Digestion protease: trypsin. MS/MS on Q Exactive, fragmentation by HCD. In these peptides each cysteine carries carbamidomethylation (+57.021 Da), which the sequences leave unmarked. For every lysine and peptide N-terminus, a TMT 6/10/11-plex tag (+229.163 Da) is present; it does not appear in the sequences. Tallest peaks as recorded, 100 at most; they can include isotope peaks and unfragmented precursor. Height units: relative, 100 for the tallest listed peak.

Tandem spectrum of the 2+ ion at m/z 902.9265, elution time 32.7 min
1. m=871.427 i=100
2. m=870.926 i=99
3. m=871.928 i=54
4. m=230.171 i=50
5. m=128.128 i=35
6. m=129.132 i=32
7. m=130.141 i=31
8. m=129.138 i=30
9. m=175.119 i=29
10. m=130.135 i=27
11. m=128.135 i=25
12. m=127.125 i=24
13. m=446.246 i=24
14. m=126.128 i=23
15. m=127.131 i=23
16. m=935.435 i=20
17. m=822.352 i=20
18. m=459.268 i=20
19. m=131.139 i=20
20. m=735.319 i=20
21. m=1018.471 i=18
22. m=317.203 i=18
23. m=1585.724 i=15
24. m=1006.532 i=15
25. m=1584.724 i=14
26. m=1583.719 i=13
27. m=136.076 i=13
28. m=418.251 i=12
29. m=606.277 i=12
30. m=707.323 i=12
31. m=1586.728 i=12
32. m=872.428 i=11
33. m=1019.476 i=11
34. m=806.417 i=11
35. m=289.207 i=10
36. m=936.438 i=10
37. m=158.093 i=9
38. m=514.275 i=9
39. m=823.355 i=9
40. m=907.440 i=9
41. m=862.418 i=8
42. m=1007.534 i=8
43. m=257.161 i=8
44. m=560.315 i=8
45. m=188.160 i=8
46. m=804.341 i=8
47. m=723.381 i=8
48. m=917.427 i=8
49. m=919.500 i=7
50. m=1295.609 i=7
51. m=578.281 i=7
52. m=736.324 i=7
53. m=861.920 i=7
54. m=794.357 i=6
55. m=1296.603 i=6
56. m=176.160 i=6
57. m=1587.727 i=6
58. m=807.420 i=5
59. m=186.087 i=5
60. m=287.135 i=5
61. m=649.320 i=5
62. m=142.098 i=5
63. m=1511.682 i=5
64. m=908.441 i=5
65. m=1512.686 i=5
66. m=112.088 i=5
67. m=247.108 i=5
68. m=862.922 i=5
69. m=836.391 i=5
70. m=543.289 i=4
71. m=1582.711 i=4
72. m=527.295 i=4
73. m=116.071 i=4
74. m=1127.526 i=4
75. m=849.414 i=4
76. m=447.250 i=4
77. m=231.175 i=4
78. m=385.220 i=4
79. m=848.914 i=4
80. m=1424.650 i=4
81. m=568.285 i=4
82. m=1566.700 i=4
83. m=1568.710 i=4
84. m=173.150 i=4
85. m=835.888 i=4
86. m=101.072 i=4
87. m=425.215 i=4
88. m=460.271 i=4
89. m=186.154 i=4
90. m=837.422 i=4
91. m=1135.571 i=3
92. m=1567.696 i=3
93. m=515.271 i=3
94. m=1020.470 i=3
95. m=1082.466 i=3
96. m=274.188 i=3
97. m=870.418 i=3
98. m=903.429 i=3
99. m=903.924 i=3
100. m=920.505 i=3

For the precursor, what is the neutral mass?
First m/z − 1.00728, then × 2: 1803.838 Da.

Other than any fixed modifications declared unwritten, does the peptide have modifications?
Yes. On the peptide: oxidation on M7.

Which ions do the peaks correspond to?
* 175.119 = y1
* 274.188 = y2
* 459.268 = y4
* 560.315 = y5
* 723.381 = y6
* 870.418 = y7
* 317.203 = b1
* 446.246 = b2
* 606.277 = b3
* 735.319 = b4
* 822.352 = b5
* 935.435 = b6
* 1082.466 = b7
* 158.093 = y1-NH3
* 257.161 = y2-NH3
* 385.220 = y3-NH3
* 543.289 = y5-NH3
* 806.417 = y7-CH4SO
* 919.500 = y8-CH4SO
* 1006.532 = y9-CH4SO
* 1135.571 = y10-CH4SO
* 1295.609 = y11-CH4SO
* 1424.650 = y12-CH4SO
* 804.341 = b5-H2O
* 917.427 = b6-H2O
* 1018.471 = b7-CH4SO
* 289.207 = a1
* 418.251 = a2
* 578.281 = a3
* 707.323 = a4
* 794.357 = a5
* 907.440 = a6
* 870.926 = p-CH4SO(2+)
* 287.135 = int. TGQ
* 101.072 = immonium Q
* 112.088 = immonium R-NH3
* 136.076 = immonium Y
* 230.171 = tag ion
* 126.128 = reporter ion
* 127.125 = reporter ion
* 127.131 = reporter ion
* 128.128 = reporter ion
* 128.135 = reporter ion
* 129.132 = reporter ion
* 129.138 = reporter ion
* 130.135 = reporter ion
* 130.141 = reporter ion
* 131.139 = reporter ion
* 231.175 = tag ion 13C
* 447.250 = b2 13C
* 460.271 = y4 13C
* 736.324 = b4 13C
* 807.420 = y7-CH4SO 13C
* 823.355 = b5 13C
* 871.427 = p-CH4SO(2+) 13C
* 871.928 = p-CH4SO(2+) 13C2
* 872.428 = p-CH4SO(2+) 13C3
* 908.441 = a6 13C
* 920.505 = y8-CH4SO 13C
* 936.438 = b6 13C
* 1007.534 = y9-CH4SO 13C
* 1019.476 = b7-CH4SO 13C
* 1020.470 = b7-CH4SO 13C2
* 1296.603 = y11-CH4SO 13C

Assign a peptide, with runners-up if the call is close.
{"SECESLM(ox)YTGQVR": "near certain"}

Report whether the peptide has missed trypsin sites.
No, none.